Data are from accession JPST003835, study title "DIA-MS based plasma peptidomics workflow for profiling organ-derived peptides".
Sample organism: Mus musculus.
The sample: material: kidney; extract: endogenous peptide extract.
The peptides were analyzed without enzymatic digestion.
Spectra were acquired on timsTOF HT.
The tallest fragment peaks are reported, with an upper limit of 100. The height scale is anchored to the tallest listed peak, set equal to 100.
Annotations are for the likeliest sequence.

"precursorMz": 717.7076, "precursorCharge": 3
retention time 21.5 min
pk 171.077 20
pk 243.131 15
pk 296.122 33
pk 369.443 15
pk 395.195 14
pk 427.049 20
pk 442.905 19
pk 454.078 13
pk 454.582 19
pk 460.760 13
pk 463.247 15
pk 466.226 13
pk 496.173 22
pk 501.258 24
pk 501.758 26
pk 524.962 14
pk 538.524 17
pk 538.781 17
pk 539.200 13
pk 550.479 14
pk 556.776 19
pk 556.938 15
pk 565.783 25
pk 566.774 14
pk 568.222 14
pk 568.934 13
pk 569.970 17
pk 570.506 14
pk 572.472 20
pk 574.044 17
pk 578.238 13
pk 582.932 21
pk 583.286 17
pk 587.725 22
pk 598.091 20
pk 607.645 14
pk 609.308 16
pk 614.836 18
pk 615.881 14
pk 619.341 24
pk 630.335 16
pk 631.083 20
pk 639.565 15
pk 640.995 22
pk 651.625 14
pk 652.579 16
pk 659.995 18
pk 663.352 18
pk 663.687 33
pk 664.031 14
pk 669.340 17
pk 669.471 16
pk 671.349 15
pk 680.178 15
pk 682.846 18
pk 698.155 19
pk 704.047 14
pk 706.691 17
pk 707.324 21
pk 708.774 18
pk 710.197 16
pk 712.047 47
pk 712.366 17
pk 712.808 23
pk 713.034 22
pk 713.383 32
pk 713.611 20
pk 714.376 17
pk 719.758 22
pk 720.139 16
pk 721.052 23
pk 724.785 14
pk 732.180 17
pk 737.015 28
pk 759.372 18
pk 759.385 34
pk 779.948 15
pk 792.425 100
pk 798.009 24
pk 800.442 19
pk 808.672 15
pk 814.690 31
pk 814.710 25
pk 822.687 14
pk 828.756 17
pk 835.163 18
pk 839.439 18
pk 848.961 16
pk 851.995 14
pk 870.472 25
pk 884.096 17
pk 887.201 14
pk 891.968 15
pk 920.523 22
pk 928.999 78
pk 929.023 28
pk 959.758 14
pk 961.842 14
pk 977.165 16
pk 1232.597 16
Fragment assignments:
y2 +NY: 296.12
y3 +V: 395.20
y7: 792.43
y8 +K: 920.52
y8++: 460.76
b5: 630.34
b6 +E: 759.37
b8++ +IE: 501.26
b9++ +E: 565.78
b9-H2O++: 556.78
b11-H2O++: 671.35
b8++ isotope: 501.76
Shortlist:
* RWLSSEIEETKPAKTVNY, 90%
Modified residues: none
Molecular formula: C96H151N25O31
Calculated mass: 2150.1008 Da
Precursor error: +0.1 ppm
Intensity explained: 16%
Backbone bonds with an ion: 8 of 17
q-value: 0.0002
Source protein: NADH dehydrogenase [ubiquinone] 1 alpha subcomplex subunit 9, mitochondrial (Ndufa9, Q9DC69)
Protein positions: 360-377
Taxon: Mus musculus
Observed mass: 2150.101 Da
Stretches of unproven order: R1-S5, I7-E8, P12-T15, N17-Y18